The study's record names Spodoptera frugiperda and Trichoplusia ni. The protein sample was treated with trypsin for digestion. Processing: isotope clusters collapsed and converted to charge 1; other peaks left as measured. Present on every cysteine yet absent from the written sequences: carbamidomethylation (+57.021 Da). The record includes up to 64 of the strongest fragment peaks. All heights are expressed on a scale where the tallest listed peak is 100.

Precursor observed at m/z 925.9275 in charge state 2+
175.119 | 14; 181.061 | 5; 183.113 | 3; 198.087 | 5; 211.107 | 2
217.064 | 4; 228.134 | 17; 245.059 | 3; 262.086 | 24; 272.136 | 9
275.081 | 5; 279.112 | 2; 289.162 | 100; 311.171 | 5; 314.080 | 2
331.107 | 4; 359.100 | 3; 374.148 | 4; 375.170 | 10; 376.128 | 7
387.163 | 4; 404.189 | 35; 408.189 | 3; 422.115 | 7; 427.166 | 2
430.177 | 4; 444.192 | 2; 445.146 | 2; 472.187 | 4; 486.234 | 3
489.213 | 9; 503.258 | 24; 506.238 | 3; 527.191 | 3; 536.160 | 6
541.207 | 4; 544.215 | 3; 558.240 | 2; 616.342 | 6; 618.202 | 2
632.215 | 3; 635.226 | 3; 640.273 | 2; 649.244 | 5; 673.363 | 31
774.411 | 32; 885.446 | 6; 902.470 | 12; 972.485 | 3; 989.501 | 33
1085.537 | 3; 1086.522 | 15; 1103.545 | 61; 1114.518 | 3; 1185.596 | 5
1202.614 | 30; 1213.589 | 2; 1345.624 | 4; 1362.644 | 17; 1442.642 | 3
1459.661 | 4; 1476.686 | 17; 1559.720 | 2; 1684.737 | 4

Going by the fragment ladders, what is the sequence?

With m/z 925.9275 and charge 2+, the precursor has a neutral mass of 1849.840 Da.

From the C-terminus, the y series, with water plus one proton (19.018) as its origin:
y1 175.119: +156.101 = R
y2 289.162: +114.043 = N
y3 404.189: +115.027 = D
y4 503.258: +99.069 = V
y5 616.342: +113.084 = L/I
y6 673.363: +57.021 = G
y7 774.411: +101.048 = T
y8 902.470: +128.059 = Q
y9 989.501: +87.031 = S
y10 1103.545: +114.044 = N
y11 1202.614: +99.069 = V
y12 1362.644: +160.030 = C(+57.02)
y13 1476.686: +114.042 = N
Delta (MH+ - last y): 374.16 = a gap, not read here

b ions, from the N-terminus, starting at a proton (1.007):
b2 228.134: +227.127 = a gap that could be A + R, or L/I + N, or Q + V
b3 375.170: +147.036 = M(+15.99)
b4 489.213: +114.043 = N
b5 649.244: +160.031 = C(+57.02)

So far the sequence reads <gap 227.127>M(+15.99)NCVNSQTGLVDNR, with masses in place of the unread parts. L stands for leucine or isoleucine, which have the same mass.

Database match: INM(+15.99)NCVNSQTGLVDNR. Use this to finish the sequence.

227.127 Da is IN, whose residues add up to 227.127.
Peptide mass: 1849.841 Da (calculated).

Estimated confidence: near certain, 99%
Matched peaks: y2 289.162, y10 1103.545, y3 404.189, y9 989.501, y7 774.411, y6 673.363, y11 1202.614, int NM(+15.99) 262.086, y4 503.258, b2 228.134, y12 1362.644, y13 1476.686, y10-NH3 1086.522, y1 175.119, y8 902.470, b3 375.170, y2-NH3 272.136, b4 489.213, int NM(+15.99)N 376.128, int M(+15.99)NC 422.115, y5 616.342, y8-NH3 885.446, int NM(+15.99)NC 536.160, b3-CH4SO 311.171, y11-NH3 1185.596, b5 649.244, int NC 275.081, y12-NH3 1345.624, y13-NH3 1459.661, y3-NH3 387.163, b4-NH3 472.187, int NCV 374.148, b5-NH3 632.215, y10-H2O 1085.537, y4-NH3 486.234, y14-CH4SO 1559.720, b2-NH3 211.107